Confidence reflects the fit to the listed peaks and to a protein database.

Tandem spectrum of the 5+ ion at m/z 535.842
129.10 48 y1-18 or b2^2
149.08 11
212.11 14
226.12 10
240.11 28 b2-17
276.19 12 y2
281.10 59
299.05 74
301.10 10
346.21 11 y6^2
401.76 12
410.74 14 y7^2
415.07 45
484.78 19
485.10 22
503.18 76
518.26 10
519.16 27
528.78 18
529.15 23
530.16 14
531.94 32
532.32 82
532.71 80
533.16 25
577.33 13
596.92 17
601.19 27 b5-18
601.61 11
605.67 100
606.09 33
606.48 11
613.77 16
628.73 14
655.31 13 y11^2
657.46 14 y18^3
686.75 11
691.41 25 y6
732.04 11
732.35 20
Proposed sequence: QQPQHSSSSN[Deamidated]GVKMENDESAKEEK [0.60]
Measured neutral mass: 2674.174 Da

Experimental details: Species of origin: Homo sapiens. Cleavage enzyme: trypsin. The instrument was Orbitrap Fusion Lumos, and the fragmentation method was HCD. The fragment scans are low resolution (about ±0.5 m/z).